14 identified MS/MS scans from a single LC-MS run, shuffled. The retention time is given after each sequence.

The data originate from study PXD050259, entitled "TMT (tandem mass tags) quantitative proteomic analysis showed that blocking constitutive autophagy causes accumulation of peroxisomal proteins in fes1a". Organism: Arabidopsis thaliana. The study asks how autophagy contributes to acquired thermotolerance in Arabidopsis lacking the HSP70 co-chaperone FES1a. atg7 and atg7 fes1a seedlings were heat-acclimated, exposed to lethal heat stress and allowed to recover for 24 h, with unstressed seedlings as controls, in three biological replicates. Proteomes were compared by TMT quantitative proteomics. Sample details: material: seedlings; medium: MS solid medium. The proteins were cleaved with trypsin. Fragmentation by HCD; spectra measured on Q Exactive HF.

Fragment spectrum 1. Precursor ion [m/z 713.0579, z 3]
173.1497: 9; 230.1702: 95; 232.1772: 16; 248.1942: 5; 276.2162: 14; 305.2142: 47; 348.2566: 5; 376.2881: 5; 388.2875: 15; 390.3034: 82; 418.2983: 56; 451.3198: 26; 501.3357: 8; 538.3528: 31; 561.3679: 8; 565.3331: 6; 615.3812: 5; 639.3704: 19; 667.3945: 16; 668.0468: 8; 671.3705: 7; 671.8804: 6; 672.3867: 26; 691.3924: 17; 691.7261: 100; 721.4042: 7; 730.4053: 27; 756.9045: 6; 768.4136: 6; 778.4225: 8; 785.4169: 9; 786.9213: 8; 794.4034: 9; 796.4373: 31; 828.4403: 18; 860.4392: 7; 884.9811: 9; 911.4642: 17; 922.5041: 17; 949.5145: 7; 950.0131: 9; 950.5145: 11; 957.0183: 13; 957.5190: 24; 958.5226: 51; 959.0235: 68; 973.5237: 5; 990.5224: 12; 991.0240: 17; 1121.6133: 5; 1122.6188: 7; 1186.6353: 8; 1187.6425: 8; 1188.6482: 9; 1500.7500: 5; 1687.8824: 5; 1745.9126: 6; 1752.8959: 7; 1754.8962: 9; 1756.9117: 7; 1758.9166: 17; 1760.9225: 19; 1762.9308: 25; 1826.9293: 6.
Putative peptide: [+304.2071]-IM[+15.9949]NDK[+304.2071]DEESK[+304.2071]
Posterior probability: 99%
Assignments:
* 691.7261 = p-CH4SO^3
* 390.3034 = a1
* 418.2983 = b1
* 305.2142 = tag ion
* 796.4373 = y4
* 538.3528 = y2
* 730.4053 = b4-CH4SO
* 451.3198 = y1
* 672.3867 = y6^2
* 828.4403 = y9-CH4SO^2
* 911.4642 = y5
* 667.3945 = y3
* 794.4034 = b4
* 501.3357 = b2-CH4SO
* 778.4225 = y4-H2O
* 786.9213 = y8^2
* 671.3705 = b6^2
* 860.4392 = y9^2
* 565.3331 = b2
* 615.3812 = b3-CH4SO
Recorded at 31.3 min

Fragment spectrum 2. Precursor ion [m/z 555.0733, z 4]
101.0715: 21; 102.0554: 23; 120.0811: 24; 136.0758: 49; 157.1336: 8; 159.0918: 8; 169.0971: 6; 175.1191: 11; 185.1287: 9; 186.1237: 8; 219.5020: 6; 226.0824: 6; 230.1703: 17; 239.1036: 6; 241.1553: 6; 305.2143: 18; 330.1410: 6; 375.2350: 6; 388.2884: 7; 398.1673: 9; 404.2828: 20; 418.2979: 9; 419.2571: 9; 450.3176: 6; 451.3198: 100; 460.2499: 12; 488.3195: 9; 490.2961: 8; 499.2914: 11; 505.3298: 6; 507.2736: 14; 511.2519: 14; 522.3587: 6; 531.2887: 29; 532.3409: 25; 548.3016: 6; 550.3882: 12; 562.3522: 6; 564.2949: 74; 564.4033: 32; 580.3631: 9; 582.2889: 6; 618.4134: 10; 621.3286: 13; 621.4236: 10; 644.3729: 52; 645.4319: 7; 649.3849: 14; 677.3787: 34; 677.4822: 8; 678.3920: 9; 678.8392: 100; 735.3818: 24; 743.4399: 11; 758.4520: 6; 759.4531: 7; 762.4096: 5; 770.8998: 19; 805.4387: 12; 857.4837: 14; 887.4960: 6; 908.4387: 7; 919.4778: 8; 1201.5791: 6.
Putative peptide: [+304.2071]-NPRPLDEDDIALLK[+304.2071]
Posterior probability: 99%
Assignments:
* 678.8392 = b9^2
* 451.3198 = y1
* 564.4033 = y2
* 735.3818 = b10^2
* 102.0554 = imm(E)
* 770.8998 = b11^2
* 305.2143 = tag ion
* 621.3286 = b8^2
* 499.2914 = b6^2
* 419.2571 = b1
* 488.3195 = a2
* 677.4822 = y3
Recorded at 69.3 min

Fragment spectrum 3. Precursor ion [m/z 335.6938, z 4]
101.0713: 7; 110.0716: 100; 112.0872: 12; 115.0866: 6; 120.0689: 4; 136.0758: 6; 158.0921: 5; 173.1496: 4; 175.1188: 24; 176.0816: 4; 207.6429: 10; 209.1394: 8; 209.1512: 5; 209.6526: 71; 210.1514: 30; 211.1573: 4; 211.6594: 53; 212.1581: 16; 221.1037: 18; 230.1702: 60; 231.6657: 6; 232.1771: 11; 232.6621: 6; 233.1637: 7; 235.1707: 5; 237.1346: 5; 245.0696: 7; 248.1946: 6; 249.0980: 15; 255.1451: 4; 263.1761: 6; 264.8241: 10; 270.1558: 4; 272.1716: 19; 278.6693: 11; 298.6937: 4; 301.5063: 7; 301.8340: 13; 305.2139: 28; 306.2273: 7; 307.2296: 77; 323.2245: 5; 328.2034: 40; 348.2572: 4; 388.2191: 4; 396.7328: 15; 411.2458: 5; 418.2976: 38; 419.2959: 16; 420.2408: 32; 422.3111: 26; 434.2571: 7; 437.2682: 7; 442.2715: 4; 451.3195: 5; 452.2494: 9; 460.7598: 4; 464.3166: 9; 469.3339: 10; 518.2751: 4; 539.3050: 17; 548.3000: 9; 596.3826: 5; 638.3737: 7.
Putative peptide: [+304.2071]-DQHVQRPR
Posterior probability: 99%
Assignments:
* 110.0716 = imm(H)
* 328.2034 = y5^2
* 420.2408 = b1
* 305.2139 = tag ion
* 175.1188 = y1
* 272.1716 = y2
* 539.3050 = y4-NH3
* 396.7328 = y6^2
* 112.0872 = imm(R-NH3)
* 278.6693 = y4^2
* 264.8241 = y6^3
* 452.2494 = y7-NH3^2
* 548.3000 = b2
* 638.3737 = y5-NH3
* 101.0713 = imm(Q)
* 158.0921 = y1-NH3
* 411.2458 = y3-NH3
* 460.7598 = y7^2
* 255.1451 = y2-NH3
* 270.1558 = y4-NH3^2
* 388.2191 = y6-NH3^2
Recorded at 10.4 min

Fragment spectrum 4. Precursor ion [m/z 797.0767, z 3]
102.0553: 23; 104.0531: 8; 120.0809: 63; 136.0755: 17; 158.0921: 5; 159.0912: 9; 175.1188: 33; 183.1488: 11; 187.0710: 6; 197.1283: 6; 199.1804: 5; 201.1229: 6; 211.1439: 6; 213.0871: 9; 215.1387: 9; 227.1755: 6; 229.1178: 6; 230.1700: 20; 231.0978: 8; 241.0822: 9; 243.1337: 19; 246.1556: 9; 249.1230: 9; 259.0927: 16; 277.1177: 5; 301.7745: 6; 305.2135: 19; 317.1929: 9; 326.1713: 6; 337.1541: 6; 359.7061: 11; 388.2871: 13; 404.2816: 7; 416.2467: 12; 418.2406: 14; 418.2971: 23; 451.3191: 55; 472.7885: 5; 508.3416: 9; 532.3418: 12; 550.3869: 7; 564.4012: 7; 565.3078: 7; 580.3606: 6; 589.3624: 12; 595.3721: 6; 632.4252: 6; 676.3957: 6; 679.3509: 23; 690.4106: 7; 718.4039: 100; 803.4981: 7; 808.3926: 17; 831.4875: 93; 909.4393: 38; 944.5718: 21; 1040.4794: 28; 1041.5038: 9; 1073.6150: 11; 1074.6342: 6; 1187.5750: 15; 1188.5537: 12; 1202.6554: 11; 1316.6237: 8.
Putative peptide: [+304.2071]-LNGELLEEFMTENFTAAR
Posterior probability: 99%
Assignments:
* 718.4039 = b4
* 831.4875 = b5
* 120.0809 = imm(F)
* 909.4393 = y8
* 175.1188 = y1
* 1040.4794 = y9
* 418.2971 = b1
* 102.0553 = imm(E)
* 679.3509 = y6
* 944.5718 = b6
* 305.2135 = tag ion
* 243.1337 = EL internal
* 808.3926 = y7
* 259.0927 = EE internal
* 418.2406 = y4
* 589.3624 = b3
* 532.3418 = b2
* 1073.6150 = b7
* 1202.6554 = b8
* 246.1556 = y2
* 317.1929 = y3
* 213.0871 = TE-H2O internal
* 215.1387 = EL-CO internal
* 249.1230 = FT internal
* 241.0822 = EE-H2O internal
* 104.0531 = imm(M)
* 231.0978 = TE internal
* 565.3078 = y5
* 690.4106 = a4
* 803.4981 = a5
* 227.1755 = LL internal
* 187.0710 = GE internal
* 199.1804 = LL-CO internal
* 277.1177 = EF internal
* 158.0921 = y1-NH3
Recorded at 80.9 min

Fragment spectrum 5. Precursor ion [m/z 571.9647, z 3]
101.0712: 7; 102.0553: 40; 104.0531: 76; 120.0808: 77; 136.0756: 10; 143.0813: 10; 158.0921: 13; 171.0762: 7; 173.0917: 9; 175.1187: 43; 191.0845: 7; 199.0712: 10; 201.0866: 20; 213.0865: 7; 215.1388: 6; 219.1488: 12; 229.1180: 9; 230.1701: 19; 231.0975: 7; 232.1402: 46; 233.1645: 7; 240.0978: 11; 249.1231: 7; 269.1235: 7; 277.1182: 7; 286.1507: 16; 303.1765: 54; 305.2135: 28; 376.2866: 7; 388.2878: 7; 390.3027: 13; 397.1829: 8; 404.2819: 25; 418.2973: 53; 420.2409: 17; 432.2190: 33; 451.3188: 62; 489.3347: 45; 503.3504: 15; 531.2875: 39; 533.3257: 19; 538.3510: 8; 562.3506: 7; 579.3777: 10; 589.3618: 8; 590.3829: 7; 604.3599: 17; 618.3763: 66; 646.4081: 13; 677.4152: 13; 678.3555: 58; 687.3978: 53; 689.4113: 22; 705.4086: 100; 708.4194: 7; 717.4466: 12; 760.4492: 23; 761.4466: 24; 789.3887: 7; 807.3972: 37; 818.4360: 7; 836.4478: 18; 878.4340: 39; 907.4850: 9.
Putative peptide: [+304.2071]-LAESMAEFVEQR
Posterior probability: 99%
Assignments:
* 705.4086 = b4
* 120.0808 = imm(F)
* 104.0531 = imm(M)
* 618.3763 = b3
* 678.3555 = y5
* 303.1765 = y2
* 418.2973 = b1
* 687.3978 = b4-H2O
* 489.3347 = b2
* 175.1187 = y1
* 102.0553 = imm(E)
* 878.4340 = y7
* 531.2875 = y4
* 807.3972 = y6
* 432.2190 = y3
* 305.2135 = tag ion
* 201.0866 = AE internal
* 836.4478 = b5
* 286.1507 = y2-NH3
* 390.3027 = a1
* 158.0921 = y1-NH3
* 677.4152 = a4
* 907.4850 = b6
* 173.0917 = AE-CO internal
* 229.1180 = VE internal
* 789.3887 = y6-H2O
* 818.4360 = b5-H2O
* 590.3829 = a3
* 277.1182 = EF internal
* 101.0712 = imm(Q)
* 249.1231 = EF-CO internal
Recorded at 77.3 min

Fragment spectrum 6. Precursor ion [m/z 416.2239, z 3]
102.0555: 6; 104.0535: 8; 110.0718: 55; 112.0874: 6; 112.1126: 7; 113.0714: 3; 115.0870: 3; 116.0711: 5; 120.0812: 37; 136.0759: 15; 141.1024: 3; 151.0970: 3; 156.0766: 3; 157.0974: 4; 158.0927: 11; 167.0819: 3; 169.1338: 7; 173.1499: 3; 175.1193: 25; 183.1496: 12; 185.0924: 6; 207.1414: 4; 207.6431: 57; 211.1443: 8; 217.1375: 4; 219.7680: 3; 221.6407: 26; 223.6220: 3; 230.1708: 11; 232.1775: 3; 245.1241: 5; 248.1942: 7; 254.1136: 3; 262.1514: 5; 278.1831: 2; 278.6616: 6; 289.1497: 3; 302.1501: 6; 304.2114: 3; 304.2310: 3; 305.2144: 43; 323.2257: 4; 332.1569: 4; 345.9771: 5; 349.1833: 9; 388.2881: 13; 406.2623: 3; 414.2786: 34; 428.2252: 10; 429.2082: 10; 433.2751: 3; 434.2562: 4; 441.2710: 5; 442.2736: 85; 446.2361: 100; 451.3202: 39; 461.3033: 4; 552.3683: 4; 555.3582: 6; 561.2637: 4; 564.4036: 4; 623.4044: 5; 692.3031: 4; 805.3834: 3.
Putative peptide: [+304.2071]-HLMDPSSR
Posterior probability: 99%
Assignments:
* 446.2361 = y4
* 442.2736 = b1
* 110.0718 = imm(H)
* 305.2144 = tag ion
* 414.2786 = a1
* 221.6407 = b1^2
* 175.1193 = y1
* 158.0927 = y1-NH3
* 429.2082 = y4-NH3
* 428.2252 = y4-H2O
* 349.1833 = y3
* 104.0535 = imm(M)
* 185.0924 = PS internal
* 555.3582 = b2
* 112.0874 = imm(R-NH3)
* 245.1241 = y2-NH3
* 262.1514 = y2
* 692.3031 = y6
* 332.1569 = y3-NH3
* 561.2637 = y5
* 157.0974 = PS-CO internal
* 805.3834 = y7
* 167.0819 = PS-H2O internal
* 223.6220 = y4^2
* 278.1831 = b2^2
Recorded at 24.8 min

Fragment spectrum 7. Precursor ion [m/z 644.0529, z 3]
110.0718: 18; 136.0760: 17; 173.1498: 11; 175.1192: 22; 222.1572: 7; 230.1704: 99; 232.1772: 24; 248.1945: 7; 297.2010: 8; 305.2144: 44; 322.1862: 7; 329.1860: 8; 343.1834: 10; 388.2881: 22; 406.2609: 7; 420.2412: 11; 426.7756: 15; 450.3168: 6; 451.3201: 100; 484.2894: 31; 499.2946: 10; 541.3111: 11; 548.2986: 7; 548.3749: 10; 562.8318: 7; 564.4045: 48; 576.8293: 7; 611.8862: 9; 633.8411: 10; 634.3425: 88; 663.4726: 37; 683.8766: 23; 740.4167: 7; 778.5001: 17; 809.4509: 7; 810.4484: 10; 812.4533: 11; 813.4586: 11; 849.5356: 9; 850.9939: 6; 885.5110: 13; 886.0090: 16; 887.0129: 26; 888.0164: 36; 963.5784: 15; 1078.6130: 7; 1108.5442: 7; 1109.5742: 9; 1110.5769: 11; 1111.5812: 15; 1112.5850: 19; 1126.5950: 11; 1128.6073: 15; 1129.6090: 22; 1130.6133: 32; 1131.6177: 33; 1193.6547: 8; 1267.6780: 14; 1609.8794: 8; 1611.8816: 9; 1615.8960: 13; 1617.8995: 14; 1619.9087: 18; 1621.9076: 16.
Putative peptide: [+304.2071]-K[+304.2071]DDNADVLK[+304.2071]
Posterior probability: 99%
Assignments:
* 451.3201 = y1
* 634.3425 = b6^2
* 564.4045 = y2
* 305.2144 = tag ion
* 663.4726 = y3
* 484.2894 = b3^2
* 683.8766 = b7^2
* 778.5001 = y4
* 426.7756 = b2^2
* 963.5784 = y6
* 1267.6780 = b6
* 541.3111 = b4^2
* 849.5356 = y5
* 740.4167 = b8^2
* 1078.6130 = y7
* 576.8293 = b5^2
Recorded at 41.0 min

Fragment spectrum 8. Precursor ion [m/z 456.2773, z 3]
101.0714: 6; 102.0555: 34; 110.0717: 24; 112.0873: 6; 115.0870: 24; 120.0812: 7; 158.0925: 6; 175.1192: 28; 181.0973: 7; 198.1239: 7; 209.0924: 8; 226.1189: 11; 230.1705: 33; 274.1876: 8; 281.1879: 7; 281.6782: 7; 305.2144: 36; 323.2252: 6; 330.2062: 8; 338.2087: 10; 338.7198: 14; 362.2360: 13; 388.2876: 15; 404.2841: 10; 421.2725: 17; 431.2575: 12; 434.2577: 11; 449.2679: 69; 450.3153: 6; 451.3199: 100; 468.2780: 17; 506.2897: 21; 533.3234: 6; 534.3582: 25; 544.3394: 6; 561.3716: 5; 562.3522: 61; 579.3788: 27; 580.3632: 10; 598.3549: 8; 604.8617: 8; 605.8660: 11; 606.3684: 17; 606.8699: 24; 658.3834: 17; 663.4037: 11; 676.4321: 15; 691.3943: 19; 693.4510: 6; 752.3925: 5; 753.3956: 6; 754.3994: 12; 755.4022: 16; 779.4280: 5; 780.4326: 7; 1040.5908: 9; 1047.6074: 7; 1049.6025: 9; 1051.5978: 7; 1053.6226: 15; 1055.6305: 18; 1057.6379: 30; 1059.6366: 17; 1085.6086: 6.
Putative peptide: [+304.2071]-GSLEPQK[+304.2071]
Posterior probability: 98%
Assignments:
* 451.3199 = y1
* 449.2679 = b2
* 562.3522 = b3
* 305.2144 = tag ion
* 102.0555 = imm(E)
* 579.3788 = y2
* 534.3582 = a3
* 691.3943 = b4
* 421.2725 = a2
* 676.4321 = y3
* 338.7198 = y3^2
* 362.2360 = b1
* 431.2575 = b2-H2O
* 663.4037 = a4
* 330.2062 = y3-NH3^2
* 281.6782 = y2-NH3^2
* 101.0714 = imm(Q)
* 544.3394 = b3-H2O
* 561.3716 = y2-H2O
Recorded at 35.0 min

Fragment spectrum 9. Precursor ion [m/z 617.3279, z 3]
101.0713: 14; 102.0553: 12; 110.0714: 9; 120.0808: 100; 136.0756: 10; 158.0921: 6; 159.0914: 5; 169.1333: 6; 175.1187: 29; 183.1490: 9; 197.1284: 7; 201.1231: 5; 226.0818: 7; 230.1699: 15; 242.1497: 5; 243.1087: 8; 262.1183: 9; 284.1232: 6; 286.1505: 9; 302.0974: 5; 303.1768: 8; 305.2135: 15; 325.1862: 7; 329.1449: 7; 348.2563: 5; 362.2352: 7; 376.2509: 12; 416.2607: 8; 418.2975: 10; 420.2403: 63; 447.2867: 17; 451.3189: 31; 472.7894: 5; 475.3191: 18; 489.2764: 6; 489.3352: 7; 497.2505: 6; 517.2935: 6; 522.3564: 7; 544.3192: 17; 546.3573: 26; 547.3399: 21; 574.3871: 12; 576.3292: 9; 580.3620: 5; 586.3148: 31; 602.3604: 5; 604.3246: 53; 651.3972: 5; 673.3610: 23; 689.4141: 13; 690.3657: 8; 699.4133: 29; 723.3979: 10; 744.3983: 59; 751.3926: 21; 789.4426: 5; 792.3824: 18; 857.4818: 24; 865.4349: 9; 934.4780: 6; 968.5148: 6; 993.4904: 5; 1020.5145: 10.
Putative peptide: [+304.2071]-DPSFNQLAEQLQR
Posterior probability: 99%
Assignments:
* 120.0808 = imm(F)
* 420.2403 = b1
* 744.3983 = y6
* 604.3246 = b3
* 586.3148 = b3-H2O
* 175.1187 = y1
* 857.4818 = y7
* 673.3610 = y5
* 751.3926 = b4
* 544.3192 = y4
* 305.2135 = tag ion
* 101.0713 = imm(Q)
* 102.0553 = imm(E)
* 723.3979 = a4
* 865.4349 = b5
* 262.1183 = FN internal
* 576.3292 = a3
* 286.1505 = y2-NH3
* 243.1087 = NQ internal
* 303.1768 = y2
* 416.2607 = y3
* 329.1449 = AEQ internal
* 517.2935 = b2
* 158.0921 = y1-NH3
* 968.5148 = y8-NH3
* 242.1497 = QL internal
* 993.4904 = b6
Recorded at 73.2 min

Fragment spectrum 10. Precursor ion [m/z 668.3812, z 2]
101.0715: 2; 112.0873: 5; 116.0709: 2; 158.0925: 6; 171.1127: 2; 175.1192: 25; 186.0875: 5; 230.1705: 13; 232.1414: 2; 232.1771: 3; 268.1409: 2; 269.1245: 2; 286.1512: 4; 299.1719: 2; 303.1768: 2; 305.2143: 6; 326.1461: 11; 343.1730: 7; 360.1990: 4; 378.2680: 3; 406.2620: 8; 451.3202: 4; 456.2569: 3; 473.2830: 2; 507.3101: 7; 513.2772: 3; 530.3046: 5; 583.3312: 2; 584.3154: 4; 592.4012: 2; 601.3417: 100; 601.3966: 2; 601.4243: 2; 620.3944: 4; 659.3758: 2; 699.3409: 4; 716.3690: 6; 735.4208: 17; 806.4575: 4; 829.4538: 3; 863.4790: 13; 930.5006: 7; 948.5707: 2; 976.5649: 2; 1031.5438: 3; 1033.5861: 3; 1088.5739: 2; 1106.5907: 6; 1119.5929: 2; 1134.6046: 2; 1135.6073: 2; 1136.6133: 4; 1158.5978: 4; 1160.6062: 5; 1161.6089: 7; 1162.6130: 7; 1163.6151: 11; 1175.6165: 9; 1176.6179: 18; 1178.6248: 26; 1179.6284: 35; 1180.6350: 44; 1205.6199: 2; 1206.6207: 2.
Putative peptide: [+304.2071]-TTIDAGLGQR
Posterior probability: 99%
Assignments:
* 601.3417 = y6
* 175.1192 = y1
* 735.4208 = b4
* 863.4790 = b6
* 406.2620 = b1
* 343.1730 = y3-NH3
* 930.5006 = y9
* 507.3101 = b2
* 305.2143 = tag ion
* 158.0925 = y1-NH3
* 716.3690 = y7
* 530.3046 = y5
* 186.0875 = GQ internal
* 112.0873 = imm(R-NH3)
* 360.1990 = y3
* 286.1512 = y2-NH3
* 584.3154 = y6-NH3
* 620.3944 = b3
* 806.4575 = b5
* 699.3409 = y7-NH3
* 829.4538 = y8
* 1033.5861 = b8
* 513.2772 = y5-NH3
* 456.2569 = y4-NH3
* 378.2680 = a1
* 473.2830 = y4
* 101.0715 = imm(Q)
* 303.1768 = y2
* 976.5649 = b7
* 659.3758 = p-H2O^2
* 171.1127 = GL internal
* 299.1719 = LGQ internal
* 592.4012 = a3
* 948.5707 = a7
Recorded at 39.3 min

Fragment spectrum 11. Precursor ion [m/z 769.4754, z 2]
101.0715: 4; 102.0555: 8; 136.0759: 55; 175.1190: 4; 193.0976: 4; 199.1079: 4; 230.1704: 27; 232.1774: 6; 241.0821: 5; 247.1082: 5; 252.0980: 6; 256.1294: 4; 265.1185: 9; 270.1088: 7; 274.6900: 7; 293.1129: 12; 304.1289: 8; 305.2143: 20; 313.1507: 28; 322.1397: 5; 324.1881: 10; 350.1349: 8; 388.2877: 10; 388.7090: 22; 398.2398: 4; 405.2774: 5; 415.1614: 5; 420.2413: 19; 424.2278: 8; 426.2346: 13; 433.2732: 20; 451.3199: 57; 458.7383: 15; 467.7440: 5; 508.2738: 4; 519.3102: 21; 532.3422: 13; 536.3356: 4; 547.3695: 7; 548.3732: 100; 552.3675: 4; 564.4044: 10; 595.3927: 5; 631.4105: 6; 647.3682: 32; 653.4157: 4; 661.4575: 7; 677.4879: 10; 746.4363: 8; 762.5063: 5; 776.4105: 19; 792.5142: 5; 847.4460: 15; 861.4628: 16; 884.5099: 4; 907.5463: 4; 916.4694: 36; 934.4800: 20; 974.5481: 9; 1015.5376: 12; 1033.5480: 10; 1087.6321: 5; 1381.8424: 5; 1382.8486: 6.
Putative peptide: [+304.2071]-QVVDDLIK[+304.2071]
Posterior probability: 99%
Assignments:
* 451.3199 = y1
* 433.2732 = b1
* 305.2143 = tag ion
* 861.4628 = b5
* 532.3422 = b2
* 677.4879 = y3
* 564.4044 = y2
* 974.5481 = b6
* 746.4363 = b4
* 631.4105 = b3
* 1087.6321 = b7
* 792.5142 = y4
* 405.2774 = a1
* 907.5463 = y5
* 101.0715 = imm(Q)
Probable co-eluting peptide: [+304.2071]-DVQEASVYEGYTLPK[+304.2071] [z=3] - b2 519.3102, y2 548.3732, b3 647.3682, y3 661.4575, y4 762.5063, b4 776.4105, b5 847.4460, b6 934.4800, b7 1033.5480
Recorded at 68.0 min

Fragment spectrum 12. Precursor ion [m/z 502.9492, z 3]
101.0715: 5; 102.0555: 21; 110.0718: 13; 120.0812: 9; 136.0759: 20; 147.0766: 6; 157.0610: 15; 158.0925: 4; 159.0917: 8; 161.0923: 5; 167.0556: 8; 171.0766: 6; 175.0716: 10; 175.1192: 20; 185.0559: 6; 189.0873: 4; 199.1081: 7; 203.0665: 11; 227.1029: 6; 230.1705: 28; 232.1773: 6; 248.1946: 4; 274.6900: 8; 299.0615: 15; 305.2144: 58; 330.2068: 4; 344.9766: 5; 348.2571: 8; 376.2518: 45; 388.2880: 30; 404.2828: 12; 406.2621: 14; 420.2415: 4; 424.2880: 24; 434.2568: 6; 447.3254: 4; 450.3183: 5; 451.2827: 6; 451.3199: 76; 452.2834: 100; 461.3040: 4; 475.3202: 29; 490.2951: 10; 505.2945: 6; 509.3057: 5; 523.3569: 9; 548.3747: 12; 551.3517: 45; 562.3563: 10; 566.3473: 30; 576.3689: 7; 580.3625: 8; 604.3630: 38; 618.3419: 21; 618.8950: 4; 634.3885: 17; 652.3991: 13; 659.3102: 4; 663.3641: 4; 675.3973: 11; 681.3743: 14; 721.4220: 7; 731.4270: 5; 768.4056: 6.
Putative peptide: [+304.2071]-FVTSSDDK[+304.2071]
Posterior probability: 99%
Assignments:
* 452.2834 = b1
* 451.3199 = y1
* 305.2144 = tag ion
* 551.3517 = b2
* 566.3473 = y2
* 424.2880 = a1
* 634.3885 = b3-H2O
* 681.3743 = y3
* 652.3991 = b3
* 523.3569 = a2
* 120.0812 = imm(F)
* 721.4220 = b4-H2O
* 768.4056 = y4
* 663.3641 = y3-H2O
Recorded at 45.1 min

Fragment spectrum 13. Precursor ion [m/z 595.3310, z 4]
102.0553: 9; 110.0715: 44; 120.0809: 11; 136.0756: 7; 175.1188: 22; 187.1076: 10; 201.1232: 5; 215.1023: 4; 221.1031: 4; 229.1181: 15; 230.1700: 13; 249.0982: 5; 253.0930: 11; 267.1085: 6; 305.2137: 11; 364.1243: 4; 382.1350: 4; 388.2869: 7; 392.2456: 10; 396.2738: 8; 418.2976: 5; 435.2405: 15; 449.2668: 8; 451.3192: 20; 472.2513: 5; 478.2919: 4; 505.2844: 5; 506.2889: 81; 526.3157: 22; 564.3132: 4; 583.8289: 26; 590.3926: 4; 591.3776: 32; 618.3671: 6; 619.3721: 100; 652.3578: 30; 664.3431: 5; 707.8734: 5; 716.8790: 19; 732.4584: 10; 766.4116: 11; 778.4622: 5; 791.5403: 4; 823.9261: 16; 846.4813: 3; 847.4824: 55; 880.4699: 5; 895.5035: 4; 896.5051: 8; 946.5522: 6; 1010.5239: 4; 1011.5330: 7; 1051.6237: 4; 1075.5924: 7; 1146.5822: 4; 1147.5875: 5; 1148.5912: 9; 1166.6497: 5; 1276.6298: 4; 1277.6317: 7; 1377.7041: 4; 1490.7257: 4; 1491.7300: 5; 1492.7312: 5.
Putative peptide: [+304.2071]-SGGLLDVEHDMEALK[+304.2071]R
Posterior probability: 99%
Assignments:
* 619.3721 = b4
* 506.2889 = b3
* 847.4824 = b6
* 110.0715 = imm(H)
* 591.3776 = a4
* 652.3578 = y8^2
* 583.8289 = y7^2
* 175.1188 = y1
* 526.3157 = y6^2
* 716.8790 = y9^2
* 823.9261 = y11^2
* 435.2405 = y8^3
* 229.1181 = LD internal
* 305.2137 = tag ion
* 766.4116 = y10^2
* 253.0930 = HD internal
* 187.1076 = DV-CO internal
* 732.4584 = b5
* 392.2456 = b1
* 102.0553 = imm(E)
* 449.2668 = b2
* 396.2738 = y4^2
* 1075.5924 = b8
* 946.5522 = b7
* 267.1085 = EH internal
* 664.3431 = b10^2
* 201.1232 = LD-CO internal
* 1166.6497 = y7
* 249.0982 = EH-H2O internal
* 880.4699 = y12^2
* 707.8734 = y9-H2O^2
* 1051.6237 = y6
* 478.2919 = a3
* 590.3926 = y2-NH3
* 364.1243 = EHD-H2O internal
* 791.5403 = y4
* 382.1350 = EHD internal
* 215.1023 = DV internal
Recorded at 75.0 min

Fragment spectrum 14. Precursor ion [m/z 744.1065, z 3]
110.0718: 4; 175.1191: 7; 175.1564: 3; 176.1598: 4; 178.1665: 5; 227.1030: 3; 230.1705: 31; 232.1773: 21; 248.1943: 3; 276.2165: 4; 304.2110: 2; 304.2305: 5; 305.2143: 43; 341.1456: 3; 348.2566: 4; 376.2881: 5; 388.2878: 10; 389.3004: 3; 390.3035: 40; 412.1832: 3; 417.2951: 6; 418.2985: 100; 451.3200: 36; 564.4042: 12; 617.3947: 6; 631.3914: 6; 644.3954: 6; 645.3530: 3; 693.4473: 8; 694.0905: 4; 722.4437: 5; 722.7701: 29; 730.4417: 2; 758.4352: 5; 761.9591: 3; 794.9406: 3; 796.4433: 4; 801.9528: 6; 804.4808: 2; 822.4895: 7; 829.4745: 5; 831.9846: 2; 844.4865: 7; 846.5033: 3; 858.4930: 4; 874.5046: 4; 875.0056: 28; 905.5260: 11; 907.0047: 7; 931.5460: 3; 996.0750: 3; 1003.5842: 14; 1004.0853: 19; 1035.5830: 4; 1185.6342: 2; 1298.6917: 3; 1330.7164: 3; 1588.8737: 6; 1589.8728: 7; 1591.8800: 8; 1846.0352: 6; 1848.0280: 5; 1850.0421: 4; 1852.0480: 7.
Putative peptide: [+304.2071]-LPENAK[+304.2071]M[+15.9949]EEIK[+304.2071]
Posterior probability: 99%
Assignments:
* 418.2985 = b1
* 305.2143 = tag ion
* 390.3035 = a1
* 451.3200 = y1
* 722.7701 = p-CH4SO^3
* 875.0056 = y10-CH4SO^2
* 564.4042 = y2
* 905.5260 = y5-CH4SO
* 693.4473 = y3
* 822.4895 = y4
* 844.4865 = PENAK[+304.2071] internal
* 907.0047 = y10^2
* 631.3914 = b6^2
* 644.3954 = b3
* 829.4745 = b5
* 758.4352 = b4
* 341.1456 = PEN internal
* 412.1832 = PENA internal
* 730.4417 = a4
* 804.4808 = y4-H2O
Recorded at 48.3 min